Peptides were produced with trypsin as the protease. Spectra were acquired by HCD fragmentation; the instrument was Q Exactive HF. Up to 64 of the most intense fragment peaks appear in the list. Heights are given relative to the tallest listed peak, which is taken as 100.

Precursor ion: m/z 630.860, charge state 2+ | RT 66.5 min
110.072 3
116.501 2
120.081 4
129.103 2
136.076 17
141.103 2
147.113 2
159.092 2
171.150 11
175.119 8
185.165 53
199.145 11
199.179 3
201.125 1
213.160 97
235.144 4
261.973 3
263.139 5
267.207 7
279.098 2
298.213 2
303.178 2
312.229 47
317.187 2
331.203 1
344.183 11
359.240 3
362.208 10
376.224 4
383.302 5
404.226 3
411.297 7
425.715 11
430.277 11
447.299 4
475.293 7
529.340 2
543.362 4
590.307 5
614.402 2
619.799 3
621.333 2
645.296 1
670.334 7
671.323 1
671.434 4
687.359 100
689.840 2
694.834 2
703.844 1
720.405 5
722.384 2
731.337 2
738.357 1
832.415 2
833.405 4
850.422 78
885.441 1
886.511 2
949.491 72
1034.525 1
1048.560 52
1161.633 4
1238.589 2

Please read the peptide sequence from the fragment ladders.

Precursor m/z 630.860, charge 2+, neutral mass 1259.705 Da.

With water plus a proton (19.018) as the starting point, the y ladder from the C-terminus reads:
y1 175.119: +156.101 = R
y2 303.178: +128.059 = Q
y3 404.226: +101.048 = T
y4 590.307: +186.081 = W
y5 687.359: +97.052 = P
y6 850.422: +163.063 = Y
y7 949.491: +99.069 = V
y8 1048.560: +99.069 = V
y9 1161.633: +113.073 = L/I
The gap from the last y ion to the whole peptide (MH+) is 99.08, which corresponds to V

The b series goes from the N-terminus, and its starting value is a proton (1.007):
b2 213.160: +212.153 = maybe L/I + V; order not shown
b3 312.229: +99.069 = V
b4 411.297: +99.068 = V

The matched peptide reads VLVVYPWTQR and has a calculated mass of 1259.703 Da. These steps cannot tell L from I.

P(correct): 0.99
What each peak is: y1 at 175.119, y2 at 303.178, y3 at 404.226, y4 at 590.307, y5 at 687.359, y5 2+ at 344.183, y6 at 850.422, y6 2+ at 425.715, y7 at 949.491, y8 at 1048.560, y9 at 1161.633, b2 at 213.160, b3 at 312.229, b4 at 411.297, y5-NH3 at 670.334, y6-H2O at 832.415, a2 at 185.165, a4 at 383.302, internal-VV-CO at 171.150, internal-VV at 199.145, internal-VY-CO at 235.144, internal-VY at 263.139, internal-VVY at 362.208, internal-LVVY at 475.293, Imm-Y at 136.076, Imm-W at 159.092